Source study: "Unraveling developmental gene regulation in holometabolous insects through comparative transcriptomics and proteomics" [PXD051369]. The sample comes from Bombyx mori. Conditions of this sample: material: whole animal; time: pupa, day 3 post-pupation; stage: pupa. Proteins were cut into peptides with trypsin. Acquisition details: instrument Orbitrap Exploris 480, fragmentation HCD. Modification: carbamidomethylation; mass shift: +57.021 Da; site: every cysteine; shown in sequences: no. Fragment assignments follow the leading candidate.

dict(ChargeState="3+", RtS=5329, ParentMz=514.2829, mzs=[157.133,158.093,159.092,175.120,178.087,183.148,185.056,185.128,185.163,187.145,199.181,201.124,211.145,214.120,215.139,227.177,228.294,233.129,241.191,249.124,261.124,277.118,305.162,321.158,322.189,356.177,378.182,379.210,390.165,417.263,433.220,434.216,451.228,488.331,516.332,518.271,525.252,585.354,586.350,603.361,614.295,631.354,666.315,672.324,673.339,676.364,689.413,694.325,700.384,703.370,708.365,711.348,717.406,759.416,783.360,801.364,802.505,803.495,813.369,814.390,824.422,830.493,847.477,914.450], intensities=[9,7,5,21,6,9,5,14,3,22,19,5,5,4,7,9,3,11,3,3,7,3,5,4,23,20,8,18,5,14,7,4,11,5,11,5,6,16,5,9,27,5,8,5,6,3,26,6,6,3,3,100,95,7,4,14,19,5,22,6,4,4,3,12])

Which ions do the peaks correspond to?
158.093: y(1)-NH3
175.120: y(1)
183.148: IP-CO internal
211.145: IP internal
233.129: PY-CO internal
249.124: EF-CO internal
261.124: PY internal
277.118: EF internal
305.162: y(2)-NH3
322.189: y(2)
356.177: y(5)²⁺
390.165: PYE internal
417.263: b(3)
433.220: y(3)-H2O
451.228: y(3)
516.332: b(4)
585.354: b(5)-H2O
603.361: b(5)
614.295: y(4)
689.413: a(6)
694.325: y(5)-NH3
700.384: b(6)-NH3
711.348: y(5)
717.406: b(6)
830.493: b(7)

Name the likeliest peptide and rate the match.
RLFVSNIPYEFR [99%]

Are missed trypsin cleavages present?
The peptide has 1, after R1.

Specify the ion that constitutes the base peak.
Peak m/z 711.348 -> y(5): the last 5 residues (PYEFR), charge 1+.

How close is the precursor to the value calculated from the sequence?
The mass error is +4.6 ppm, as the calculated m/z is 514.2805.